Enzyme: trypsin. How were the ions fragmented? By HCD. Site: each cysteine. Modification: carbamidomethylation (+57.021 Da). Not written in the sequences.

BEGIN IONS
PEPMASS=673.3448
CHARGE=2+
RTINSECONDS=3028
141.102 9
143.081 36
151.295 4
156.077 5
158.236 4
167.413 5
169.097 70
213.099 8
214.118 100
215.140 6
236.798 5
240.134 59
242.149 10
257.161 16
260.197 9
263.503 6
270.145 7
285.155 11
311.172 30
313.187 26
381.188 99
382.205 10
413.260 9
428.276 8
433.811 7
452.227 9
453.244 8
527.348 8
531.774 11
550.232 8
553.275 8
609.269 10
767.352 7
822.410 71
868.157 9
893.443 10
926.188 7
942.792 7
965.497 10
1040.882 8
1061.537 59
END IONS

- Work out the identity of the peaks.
  214.118 (b3+), 381.188 (y4+), 822.410 (y9+), 169.097 (internal-AP), 240.134 (internal-AAP), 1061.537 (y12+), 143.081 (b2+), 311.172 (internal-AAAP), 257.161 (a4+), 285.155 (b4+), 382.205 (b5+), 965.497 (b12+), 893.443 (y10+), 452.227 (y5+), 141.102 (internal-AP-CO), 213.099 (y2+), 553.275 (y6+), 453.244 (b6+), 270.145 (internal-PAT), 156.077 (y1+)

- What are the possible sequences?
  AAAAPAAPATTAPAGH, probability 99%

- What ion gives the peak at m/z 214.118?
  m/z 214.118 is labelled b3+, which refers to the first 3 residues (AAA), charge 1+.

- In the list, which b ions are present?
  b2, b3, b4, b5, b6 and b12.